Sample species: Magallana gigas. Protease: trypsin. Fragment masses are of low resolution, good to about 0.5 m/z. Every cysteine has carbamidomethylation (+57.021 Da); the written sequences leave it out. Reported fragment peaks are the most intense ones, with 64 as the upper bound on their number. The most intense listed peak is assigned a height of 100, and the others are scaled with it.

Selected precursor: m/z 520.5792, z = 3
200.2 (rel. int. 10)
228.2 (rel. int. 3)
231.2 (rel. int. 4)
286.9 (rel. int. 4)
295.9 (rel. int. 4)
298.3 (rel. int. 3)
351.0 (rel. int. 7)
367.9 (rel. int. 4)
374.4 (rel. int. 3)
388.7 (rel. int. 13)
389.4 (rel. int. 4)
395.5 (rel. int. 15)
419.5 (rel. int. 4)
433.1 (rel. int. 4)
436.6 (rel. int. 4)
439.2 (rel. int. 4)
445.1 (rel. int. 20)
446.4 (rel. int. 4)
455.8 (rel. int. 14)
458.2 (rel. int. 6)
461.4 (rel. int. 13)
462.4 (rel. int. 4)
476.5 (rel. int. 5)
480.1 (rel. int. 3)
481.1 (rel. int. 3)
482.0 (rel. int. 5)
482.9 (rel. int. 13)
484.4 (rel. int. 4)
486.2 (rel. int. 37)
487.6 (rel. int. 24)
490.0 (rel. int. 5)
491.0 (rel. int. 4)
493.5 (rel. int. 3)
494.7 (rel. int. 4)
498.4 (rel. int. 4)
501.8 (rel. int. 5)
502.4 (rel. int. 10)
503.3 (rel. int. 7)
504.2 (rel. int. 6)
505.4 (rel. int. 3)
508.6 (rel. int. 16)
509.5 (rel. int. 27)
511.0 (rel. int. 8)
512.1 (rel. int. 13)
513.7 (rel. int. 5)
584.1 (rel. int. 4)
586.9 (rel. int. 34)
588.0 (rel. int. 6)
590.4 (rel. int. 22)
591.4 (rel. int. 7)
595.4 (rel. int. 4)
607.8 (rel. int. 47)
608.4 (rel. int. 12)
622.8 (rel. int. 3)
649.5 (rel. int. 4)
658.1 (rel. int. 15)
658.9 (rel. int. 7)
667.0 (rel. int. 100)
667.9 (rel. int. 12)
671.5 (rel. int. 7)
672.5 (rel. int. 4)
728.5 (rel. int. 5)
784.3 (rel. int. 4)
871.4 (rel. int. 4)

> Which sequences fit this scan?
NICHGSDSVESAKR
Est. probability: 0.99

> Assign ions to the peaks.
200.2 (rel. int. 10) a2
228.2 (rel. int. 3) b2
231.2 (rel. int. 4) ?
286.9 (rel. int. 4) ?
295.9 (rel. int. 4) ?
298.3 (rel. int. 3) ?
351.0 (rel. int. 7) ?
367.9 (rel. int. 4) ?
374.4 (rel. int. 3) y3
388.7 (rel. int. 13) y7^2
389.4 (rel. int. 4) ?
395.5 (rel. int. 15) ?
419.5 (rel. int. 4) ?
433.1 (rel. int. 4) ?
436.6 (rel. int. 4) ?
439.2 (rel. int. 4) ?
445.1 (rel. int. 20) y12^3
446.4 (rel. int. 4) ?
455.8 (rel. int. 14) ?
458.2 (rel. int. 6) ?
461.4 (rel. int. 13) y4
462.4 (rel. int. 4) y4 13C
476.5 (rel. int. 5) ?
480.1 (rel. int. 3) ?
481.1 (rel. int. 3) ?
482.0 (rel. int. 5) ?
482.9 (rel. int. 13) y13^3
484.4 (rel. int. 4) ?
486.2 (rel. int. 37) b9^2
487.6 (rel. int. 24) ?
490.0 (rel. int. 5) ?
491.0 (rel. int. 4) ?
493.5 (rel. int. 3) ?
494.7 (rel. int. 4) ?
498.4 (rel. int. 4) ?
501.8 (rel. int. 5) ?
502.4 (rel. int. 10) ?
503.3 (rel. int. 7) ?
504.2 (rel. int. 6) ?
505.4 (rel. int. 3) ?
508.6 (rel. int. 16) ?
509.5 (rel. int. 27) y10-18^2
511.0 (rel. int. 8) ?
512.1 (rel. int. 13) ?
513.7 (rel. int. 5) ?
584.1 (rel. int. 4) ?
586.9 (rel. int. 34) y11^2
588.0 (rel. int. 6) ?
590.4 (rel. int. 22) y5
591.4 (rel. int. 7) y5 13C
595.4 (rel. int. 4) ?
607.8 (rel. int. 47) ?
608.4 (rel. int. 12) ?
622.8 (rel. int. 3) ?
649.5 (rel. int. 4) ?
658.1 (rel. int. 15) ?
658.9 (rel. int. 7) ?
667.0 (rel. int. 100) y12^2
667.9 (rel. int. 12) ?
671.5 (rel. int. 7) ?
672.5 (rel. int. 4) ?
728.5 (rel. int. 5) ?
784.3 (rel. int. 4) b7
871.4 (rel. int. 4) b8